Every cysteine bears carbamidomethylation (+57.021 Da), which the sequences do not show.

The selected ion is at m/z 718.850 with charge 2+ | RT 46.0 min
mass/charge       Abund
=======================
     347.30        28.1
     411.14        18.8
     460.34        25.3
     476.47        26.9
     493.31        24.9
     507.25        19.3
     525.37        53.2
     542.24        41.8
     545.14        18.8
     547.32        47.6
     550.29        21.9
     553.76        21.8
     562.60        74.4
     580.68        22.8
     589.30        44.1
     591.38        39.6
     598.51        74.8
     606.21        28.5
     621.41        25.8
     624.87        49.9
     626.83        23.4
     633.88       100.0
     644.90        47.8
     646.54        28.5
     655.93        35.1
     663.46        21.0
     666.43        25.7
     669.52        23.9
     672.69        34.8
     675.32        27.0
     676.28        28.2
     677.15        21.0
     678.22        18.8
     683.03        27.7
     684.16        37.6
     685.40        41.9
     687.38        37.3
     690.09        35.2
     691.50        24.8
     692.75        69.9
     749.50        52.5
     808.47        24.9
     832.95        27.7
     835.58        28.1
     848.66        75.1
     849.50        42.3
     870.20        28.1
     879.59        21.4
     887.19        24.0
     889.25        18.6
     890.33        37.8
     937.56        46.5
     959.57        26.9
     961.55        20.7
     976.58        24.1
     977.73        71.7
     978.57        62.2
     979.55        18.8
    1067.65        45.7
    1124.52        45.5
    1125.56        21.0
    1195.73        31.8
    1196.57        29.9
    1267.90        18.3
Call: GIAAM(ox)ESDVAELSK (0.99)
Modified residues: oxidation on M5; Molecular formula: C59H101N15O24S; Calculated mass: 1435.6865 Da; Intensity explained: 36%; Bond coverage: 10 of 13; From protein: Dynein axonemal heavy chain 17 (DNAH17, A0A8V1ALF6); Taxon: Gallus gallus; Stretches of unproven order: G1-I2, L12-K14
Peaks accounted for:
y3 347.30
y4 476.47
y5 547.32
y6 646.54
y8 848.66
y9 977.73
y10 1124.52
y11 1195.73
y11++ 598.51
y12++ 633.88
b5 460.34
b6 589.30
b7 676.28
b9 890.33
b10 961.55
y9-H2O 959.57
y8 iso1 849.50
y10 iso1 1125.56
y11 iso1 1196.57

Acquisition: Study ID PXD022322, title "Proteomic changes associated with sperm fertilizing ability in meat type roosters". Organism: Gallus gallus. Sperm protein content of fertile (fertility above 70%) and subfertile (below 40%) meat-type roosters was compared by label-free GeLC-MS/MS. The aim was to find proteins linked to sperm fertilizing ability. enzyme=trypsin. What were the spectra measured on? LTQ Orbitrap Velos. Fragment tolerance: 0.5 m/z.